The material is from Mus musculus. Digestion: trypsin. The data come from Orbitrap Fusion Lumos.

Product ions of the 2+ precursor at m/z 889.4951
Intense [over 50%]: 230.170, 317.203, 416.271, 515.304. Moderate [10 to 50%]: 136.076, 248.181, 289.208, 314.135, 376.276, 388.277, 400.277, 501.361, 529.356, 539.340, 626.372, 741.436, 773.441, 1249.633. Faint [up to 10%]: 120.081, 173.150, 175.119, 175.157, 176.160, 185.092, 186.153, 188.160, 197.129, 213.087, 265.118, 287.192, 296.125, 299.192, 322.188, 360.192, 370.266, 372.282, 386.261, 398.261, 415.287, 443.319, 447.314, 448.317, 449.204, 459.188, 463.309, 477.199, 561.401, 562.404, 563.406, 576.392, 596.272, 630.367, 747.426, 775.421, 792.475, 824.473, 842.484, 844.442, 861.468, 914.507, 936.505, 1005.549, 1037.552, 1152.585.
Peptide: [TMT6plex]-SVLPDTYFSYK[TMT6plex] (high)
PTMs: a TMT 6/10/11-plex tag on the N-terminus and a TMT 6/10/11-plex tag on K11
Theoretical neutral mass: 1776.9704 Da
Precursor error: +3.0 ppm
Backbone bonds with an ion: 10 of 10
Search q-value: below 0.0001
Taxon: Mus musculus
Measured neutral mass: 1776.976 Da
Stretches of unproven order: none
Annotation: F immonium 120.081, Y immonium 136.076, internal PD-CO 185.092, internal PD 213.087, intact tag 230.170, internal TY 265.118, a1 289.208, internal PDT-H2O 296.125, internal PDT 314.135, b1 317.203, y1 376.276, a2 388.277, b2-H2O 398.261, b2 416.271, internal PDTY 477.199, a3 501.361, b3 529.356, y2 539.340, y3 626.372, b5 741.436, y4 773.441, b6-H2O 824.473, b6 842.484, y5 936.505, b7 1005.549, y6 1037.552, y7 1152.585, y8 1249.633